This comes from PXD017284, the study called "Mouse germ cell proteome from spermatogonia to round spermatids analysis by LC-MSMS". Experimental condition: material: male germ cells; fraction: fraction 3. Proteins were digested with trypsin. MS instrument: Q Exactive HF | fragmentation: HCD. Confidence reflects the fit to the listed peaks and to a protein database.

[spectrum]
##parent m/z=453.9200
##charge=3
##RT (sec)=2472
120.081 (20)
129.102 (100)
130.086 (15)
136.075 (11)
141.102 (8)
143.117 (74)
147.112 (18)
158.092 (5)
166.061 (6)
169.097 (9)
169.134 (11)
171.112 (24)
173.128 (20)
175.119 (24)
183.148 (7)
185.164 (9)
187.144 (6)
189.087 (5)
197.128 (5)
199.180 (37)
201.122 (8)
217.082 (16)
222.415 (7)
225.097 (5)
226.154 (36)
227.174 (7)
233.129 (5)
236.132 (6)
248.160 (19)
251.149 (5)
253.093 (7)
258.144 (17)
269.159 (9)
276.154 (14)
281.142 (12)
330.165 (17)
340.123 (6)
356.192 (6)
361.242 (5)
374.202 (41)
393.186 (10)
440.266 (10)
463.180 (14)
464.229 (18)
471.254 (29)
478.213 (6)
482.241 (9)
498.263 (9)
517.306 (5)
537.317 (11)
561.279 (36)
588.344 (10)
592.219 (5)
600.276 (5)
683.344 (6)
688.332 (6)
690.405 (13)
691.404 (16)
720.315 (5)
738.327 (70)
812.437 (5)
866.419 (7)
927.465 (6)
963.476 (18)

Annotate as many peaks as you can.
129.102	y(1)-H2O
130.086	y(1)-NH3
136.075	Imm-Y
143.117	a(2)
147.112	y(1)
171.112	b(2)
258.144	y(2)-H2O
276.154	y(2)
463.180	internal PYSD
478.213	y(4)
482.241	y(8)++
592.219	internal PYSDE
688.332	internal PKPYSD
720.315	y(6)-H2O
738.327	y(6)
866.419	y(7)
963.476	y(8)

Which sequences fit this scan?
AVLLPKPYSDEK (99%)